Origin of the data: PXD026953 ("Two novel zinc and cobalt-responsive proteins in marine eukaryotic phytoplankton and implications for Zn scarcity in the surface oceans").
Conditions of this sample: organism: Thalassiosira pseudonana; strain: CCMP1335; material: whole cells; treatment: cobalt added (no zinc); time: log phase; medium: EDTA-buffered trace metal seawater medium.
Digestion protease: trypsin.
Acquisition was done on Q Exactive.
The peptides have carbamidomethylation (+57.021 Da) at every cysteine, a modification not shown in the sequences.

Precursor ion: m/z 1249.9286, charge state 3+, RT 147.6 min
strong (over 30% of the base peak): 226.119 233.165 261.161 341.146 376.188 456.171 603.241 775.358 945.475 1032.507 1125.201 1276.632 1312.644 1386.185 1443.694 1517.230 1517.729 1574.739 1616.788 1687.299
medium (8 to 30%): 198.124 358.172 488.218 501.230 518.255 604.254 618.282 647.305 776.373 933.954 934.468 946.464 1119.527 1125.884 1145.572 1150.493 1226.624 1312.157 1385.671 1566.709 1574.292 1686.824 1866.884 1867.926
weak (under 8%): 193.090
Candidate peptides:
  FIDPQDFDFATLDENIHLVEQDLSGLGAEQQDK, 0.90
Modifications: none
Calculated mass: 3746.7588 Da
Error: +1.4 ppm
Matched intensity: 63%
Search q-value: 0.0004
Measured neutral mass: 3746.764 Da
Residues whose order the peaks leave open: F1-I2, P4-D8, T11-I16, H17-L18, E20-D22, G25-L26, G27-A28, Q30-K33
Fragment ions:
PQ-CO internal	198.12
PQ internal	226.12
a2	233.17
b2	261.16
DPQ internal	341.15
b3-H2O	358.17
b3	376.19
DPQD internal	456.17
PQDF internal	488.22
y4-NH3	501.23
y4	518.26
PQDFD internal	603.24
y5	647.31
y7	775.36
y17++	933.95
y9	945.48
y10	1032.51
y11	1145.57
y23++	1276.63
y24++	1312.16
y25++	1385.67
y14	1517.73
y15	1616.79
y30++	1686.82
y17	1866.88